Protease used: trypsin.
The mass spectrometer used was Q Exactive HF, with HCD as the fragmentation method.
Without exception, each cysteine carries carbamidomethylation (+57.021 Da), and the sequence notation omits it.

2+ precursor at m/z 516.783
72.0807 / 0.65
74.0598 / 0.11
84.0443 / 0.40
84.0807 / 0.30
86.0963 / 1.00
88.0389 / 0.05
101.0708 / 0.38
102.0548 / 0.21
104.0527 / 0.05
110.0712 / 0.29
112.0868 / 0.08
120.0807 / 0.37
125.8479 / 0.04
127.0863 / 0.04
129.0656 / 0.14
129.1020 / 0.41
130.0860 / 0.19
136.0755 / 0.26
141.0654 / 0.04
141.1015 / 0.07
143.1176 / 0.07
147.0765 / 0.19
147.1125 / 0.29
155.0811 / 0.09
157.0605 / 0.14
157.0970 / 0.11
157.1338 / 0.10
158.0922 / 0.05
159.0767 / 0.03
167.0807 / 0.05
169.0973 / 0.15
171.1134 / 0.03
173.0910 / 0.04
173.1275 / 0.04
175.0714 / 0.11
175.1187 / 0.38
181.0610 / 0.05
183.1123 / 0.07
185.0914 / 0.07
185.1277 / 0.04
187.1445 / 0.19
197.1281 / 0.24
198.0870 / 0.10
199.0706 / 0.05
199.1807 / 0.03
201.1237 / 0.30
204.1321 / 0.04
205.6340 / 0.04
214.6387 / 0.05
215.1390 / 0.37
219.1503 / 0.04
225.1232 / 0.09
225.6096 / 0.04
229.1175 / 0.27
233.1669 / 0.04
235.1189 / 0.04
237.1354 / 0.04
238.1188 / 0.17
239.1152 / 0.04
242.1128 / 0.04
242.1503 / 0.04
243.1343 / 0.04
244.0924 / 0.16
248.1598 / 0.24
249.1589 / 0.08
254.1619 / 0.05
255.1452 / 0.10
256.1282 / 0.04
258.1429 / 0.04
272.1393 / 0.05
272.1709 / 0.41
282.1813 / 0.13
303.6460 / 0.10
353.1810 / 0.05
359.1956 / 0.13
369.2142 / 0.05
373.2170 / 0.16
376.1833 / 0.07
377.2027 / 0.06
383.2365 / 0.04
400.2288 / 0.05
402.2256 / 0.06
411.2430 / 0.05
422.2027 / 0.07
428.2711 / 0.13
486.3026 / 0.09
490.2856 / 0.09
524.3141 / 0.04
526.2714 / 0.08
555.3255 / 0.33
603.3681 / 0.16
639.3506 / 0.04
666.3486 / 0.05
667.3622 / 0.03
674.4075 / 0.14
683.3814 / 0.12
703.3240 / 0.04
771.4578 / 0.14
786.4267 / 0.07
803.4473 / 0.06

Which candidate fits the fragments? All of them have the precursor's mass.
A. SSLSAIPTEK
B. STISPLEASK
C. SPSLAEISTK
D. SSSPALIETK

(D)
b and y ions matched: 3 for A, 1 for B, 3 for C and 8 for D.

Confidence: 99%
Matched peaks: imm T at 74.0598, imm E-H2O at 84.0443, imm K-NH3 at 84.0807, imm L/I at 86.0963, imm E at 102.0548, y1-H2O at 129.1020, y1-NH3 at 130.0860, a2 at 147.0765, y1 at 147.1125, b2-H2O at 157.0605, b2 at 175.0714, int SPA-H2O at 238.1188, b3-H2O at 244.0924, y2 at 248.1598, int SPA at 256.1282, int PAL at 282.1813, y3-H2O at 359.1956, int SPAL at 369.2142, y3 at 377.2027, y4 at 490.2856, y5 at 603.3681, y6 at 674.4075, y7 at 771.4578